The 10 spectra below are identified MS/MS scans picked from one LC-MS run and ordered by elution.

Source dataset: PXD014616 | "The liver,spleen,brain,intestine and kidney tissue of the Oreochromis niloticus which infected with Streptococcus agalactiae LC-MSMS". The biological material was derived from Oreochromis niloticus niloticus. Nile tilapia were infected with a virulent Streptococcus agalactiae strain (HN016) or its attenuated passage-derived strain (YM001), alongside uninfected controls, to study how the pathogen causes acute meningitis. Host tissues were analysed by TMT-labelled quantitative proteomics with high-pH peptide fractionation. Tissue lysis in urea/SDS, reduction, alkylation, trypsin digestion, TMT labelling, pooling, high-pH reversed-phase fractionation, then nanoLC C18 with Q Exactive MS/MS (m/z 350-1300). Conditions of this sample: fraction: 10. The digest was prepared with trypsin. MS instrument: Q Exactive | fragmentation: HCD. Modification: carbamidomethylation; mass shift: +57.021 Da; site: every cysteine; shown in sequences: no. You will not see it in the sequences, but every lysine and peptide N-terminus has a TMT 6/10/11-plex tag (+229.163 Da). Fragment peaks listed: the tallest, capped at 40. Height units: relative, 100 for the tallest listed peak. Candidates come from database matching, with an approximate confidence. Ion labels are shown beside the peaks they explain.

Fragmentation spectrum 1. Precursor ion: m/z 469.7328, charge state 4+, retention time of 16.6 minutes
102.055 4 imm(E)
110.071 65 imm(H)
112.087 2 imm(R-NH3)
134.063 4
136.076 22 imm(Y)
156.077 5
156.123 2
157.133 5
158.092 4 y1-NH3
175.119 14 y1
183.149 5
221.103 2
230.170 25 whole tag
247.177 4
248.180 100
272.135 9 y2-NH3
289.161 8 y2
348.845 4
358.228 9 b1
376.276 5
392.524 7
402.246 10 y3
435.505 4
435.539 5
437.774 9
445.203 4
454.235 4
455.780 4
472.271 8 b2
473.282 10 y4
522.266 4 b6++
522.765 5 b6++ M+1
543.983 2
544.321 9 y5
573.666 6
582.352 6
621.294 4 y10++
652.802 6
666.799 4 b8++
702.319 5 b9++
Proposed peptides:
1) QNYHRDCEAAINR - near certain
Chemical formula: C74[13C]4H123N26[15N]O25S; Monoisotopic mass: 1874.9009 Da; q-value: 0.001; Protein: Ferritin (LOC109202011, I3JH74); Taxon: Oreochromis niloticus; Observed mass: 1874.902 Da

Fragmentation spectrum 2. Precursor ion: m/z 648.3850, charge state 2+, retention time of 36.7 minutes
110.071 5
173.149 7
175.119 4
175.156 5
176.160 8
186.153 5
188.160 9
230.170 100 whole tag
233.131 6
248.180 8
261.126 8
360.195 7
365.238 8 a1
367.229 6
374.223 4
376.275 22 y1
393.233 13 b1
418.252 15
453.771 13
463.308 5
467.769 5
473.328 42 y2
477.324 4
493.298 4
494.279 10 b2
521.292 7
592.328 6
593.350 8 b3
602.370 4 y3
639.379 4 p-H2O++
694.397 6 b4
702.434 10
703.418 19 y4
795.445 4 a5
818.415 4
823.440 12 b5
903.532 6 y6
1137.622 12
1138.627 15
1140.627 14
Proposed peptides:
1) YTVTEPK - near certain
Chemical formula: C54[13C]8H100N10[15N]2O17; Monoisotopic mass: 1294.7538 Da; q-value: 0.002; Protein: Cytochrome c oxidase subunit 6C (angpt4, A0A669EBY5); Taxon: Oreochromis niloticus; Observed mass: 1294.755 Da

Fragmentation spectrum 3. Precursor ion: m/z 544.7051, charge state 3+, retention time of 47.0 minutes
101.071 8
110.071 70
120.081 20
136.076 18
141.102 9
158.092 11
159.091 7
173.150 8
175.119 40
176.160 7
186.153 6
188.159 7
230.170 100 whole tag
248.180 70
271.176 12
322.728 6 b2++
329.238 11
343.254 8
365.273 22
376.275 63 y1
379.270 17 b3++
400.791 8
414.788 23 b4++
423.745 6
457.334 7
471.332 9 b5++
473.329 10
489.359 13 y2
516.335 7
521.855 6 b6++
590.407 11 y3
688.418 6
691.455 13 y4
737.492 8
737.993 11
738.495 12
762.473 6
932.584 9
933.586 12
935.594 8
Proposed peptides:
1) KGIAITTIK - near certain
Chemical formula: C67[13C]12H141N14[15N]3O18; Monoisotopic mass: 1631.0954 Da; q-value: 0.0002; Protein: Scinderin like b (scinlb, A0A669DXB4); Taxon: Oreochromis niloticus; Observed mass: 1631.093 Da

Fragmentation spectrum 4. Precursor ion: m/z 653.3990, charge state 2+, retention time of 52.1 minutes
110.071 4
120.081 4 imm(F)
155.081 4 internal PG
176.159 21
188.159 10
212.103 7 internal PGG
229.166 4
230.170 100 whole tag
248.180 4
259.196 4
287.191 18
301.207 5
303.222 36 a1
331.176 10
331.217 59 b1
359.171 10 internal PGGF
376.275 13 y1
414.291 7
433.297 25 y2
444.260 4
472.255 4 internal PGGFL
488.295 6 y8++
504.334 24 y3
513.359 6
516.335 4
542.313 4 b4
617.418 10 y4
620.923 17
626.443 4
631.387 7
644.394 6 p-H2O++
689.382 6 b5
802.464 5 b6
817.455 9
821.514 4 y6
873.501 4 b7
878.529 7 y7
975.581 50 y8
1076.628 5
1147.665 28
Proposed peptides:
1) TPGGFLAGK - near certain
Chemical formula: C55[13C]8H102N12[15N]2O15; Monoisotopic mass: 1304.7858 Da; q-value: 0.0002; Protein: Glutathione S-transferase rho (LOC102075633, A0A669E3P7); Taxon: Oreochromis niloticus; Observed mass: 1304.783 Da

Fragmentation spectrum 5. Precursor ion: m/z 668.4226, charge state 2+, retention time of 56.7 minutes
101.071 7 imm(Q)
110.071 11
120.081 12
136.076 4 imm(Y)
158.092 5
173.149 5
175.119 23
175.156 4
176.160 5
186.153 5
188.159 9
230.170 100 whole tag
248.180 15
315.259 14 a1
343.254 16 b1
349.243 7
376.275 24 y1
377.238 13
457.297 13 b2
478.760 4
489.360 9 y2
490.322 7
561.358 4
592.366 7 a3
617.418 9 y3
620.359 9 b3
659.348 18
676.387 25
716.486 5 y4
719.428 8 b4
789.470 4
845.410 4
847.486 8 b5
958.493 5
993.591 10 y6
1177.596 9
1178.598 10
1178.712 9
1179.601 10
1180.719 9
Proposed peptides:
1) INYVQLK - near certain
Chemical formula: C57[13C]8H108N12[15N]2O15; Monoisotopic mass: 1334.8328 Da; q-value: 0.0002; Protein: Twinfilin-1 (TWF1, A0A669BVG3); Taxon: Oreochromis niloticus; Observed mass: 1334.831 Da
Probable second peptide in the scan: FLADINQER, charge 2, m/z 667.87; its peaks: y1 175.12, b2 490.32, b3 561.36, y5 659.35, b4 676.39, b5 789.47, y7 845.41, y8 958.49

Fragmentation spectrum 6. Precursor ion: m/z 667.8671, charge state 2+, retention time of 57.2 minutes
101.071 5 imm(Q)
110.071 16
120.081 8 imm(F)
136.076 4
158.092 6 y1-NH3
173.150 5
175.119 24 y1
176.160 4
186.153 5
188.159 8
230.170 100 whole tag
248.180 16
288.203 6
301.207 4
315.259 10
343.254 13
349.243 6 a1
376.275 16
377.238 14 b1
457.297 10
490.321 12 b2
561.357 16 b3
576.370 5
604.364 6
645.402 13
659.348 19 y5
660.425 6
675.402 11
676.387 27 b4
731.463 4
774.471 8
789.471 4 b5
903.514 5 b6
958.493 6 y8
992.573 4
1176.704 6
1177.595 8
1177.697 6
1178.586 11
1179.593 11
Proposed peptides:
1) FLADINQER - near certain
Chemical formula: C56[13C]4H96N15[15N]O18; Monoisotopic mass: 1333.7193 Da; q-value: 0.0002; Protein: Palmitoyl-protein thioesterase 1 (PPT1, I3K7T1); Taxon: Oreochromis niloticus; Observed mass: 1333.720 Da
Probable second peptide in the scan: LNFAVANK, charge 2, m/z 667.91; its peaks: y1 376.28, b2 457.30, b3 604.36, y4 660.43, b4 675.40, y5 731.46, b5 774.47, y7 992.57

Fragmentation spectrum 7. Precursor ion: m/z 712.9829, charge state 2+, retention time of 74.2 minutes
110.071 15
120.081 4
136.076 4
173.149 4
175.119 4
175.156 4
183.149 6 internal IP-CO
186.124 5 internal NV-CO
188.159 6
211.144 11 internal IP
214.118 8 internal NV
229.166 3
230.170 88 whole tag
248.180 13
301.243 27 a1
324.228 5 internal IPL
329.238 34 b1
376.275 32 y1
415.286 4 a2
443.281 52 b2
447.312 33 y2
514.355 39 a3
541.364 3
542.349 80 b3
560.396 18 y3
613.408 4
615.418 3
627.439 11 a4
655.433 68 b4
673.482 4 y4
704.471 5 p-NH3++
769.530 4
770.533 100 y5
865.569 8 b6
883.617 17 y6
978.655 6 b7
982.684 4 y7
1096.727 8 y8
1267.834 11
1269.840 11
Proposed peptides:
1) VNVIPLIAK - near certain
Chemical formula: C62[13C]8H123N13[15N]2O15; Monoisotopic mass: 1423.9532 Da; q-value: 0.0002; Observed mass: 1423.951 Da

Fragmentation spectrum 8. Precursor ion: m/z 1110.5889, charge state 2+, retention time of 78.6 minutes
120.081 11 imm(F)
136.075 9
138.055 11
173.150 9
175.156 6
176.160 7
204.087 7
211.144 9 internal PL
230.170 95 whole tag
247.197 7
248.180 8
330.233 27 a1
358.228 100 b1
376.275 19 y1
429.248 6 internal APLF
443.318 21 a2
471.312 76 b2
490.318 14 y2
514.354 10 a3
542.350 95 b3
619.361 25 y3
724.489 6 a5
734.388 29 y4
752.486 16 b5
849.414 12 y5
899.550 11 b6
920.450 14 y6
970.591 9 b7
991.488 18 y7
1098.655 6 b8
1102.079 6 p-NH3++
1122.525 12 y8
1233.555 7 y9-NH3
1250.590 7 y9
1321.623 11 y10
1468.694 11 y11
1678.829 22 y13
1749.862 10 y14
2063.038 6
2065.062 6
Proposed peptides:
1) QIAPLFAQMAADDENK - near certain
Chemical formula: C92[13C]8H160N22[15N]2O30S; Monoisotopic mass: 2219.1662 Da; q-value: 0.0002; Protein: Thioredoxin (LOC100690837, I3K546); Taxon: Oreochromis niloticus; Observed mass: 2219.163 Da

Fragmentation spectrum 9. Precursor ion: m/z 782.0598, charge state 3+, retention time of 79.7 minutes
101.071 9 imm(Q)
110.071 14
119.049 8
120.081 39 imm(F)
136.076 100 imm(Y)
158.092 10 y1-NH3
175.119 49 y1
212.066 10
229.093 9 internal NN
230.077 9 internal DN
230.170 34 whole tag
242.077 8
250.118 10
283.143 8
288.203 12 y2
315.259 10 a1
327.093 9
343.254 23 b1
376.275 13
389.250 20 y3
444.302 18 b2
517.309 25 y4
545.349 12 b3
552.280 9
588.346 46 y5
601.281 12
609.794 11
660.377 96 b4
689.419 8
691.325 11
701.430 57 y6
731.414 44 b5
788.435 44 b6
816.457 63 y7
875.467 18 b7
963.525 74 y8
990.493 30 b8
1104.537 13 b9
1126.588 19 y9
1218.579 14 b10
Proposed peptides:
1) LTTDAGSDNNYFDLAQTLR - near certain
Chemical formula: C98[13C]4H159N26[15N]O36; Monoisotopic mass: 2343.1546 Da; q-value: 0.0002; Observed mass: 2343.158 Da

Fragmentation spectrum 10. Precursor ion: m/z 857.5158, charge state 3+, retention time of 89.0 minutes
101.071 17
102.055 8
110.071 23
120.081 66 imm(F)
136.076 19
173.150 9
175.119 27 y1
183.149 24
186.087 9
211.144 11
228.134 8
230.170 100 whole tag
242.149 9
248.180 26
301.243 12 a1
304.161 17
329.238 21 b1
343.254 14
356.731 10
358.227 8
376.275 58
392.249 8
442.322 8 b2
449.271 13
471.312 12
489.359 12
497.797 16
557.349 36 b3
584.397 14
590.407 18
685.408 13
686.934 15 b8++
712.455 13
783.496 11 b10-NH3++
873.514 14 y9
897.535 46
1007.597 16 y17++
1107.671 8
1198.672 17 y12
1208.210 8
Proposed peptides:
1) VIDPFTIKPLDAATILASAR - very likely
Chemical formula: C113[13C]8H202N26[15N]2O32; Monoisotopic mass: 2569.5249 Da; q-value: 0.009; Protein: Transketolase (TKTL2, A0A669DGC0); Taxon: Oreochromis niloticus; Observed mass: 2569.526 Da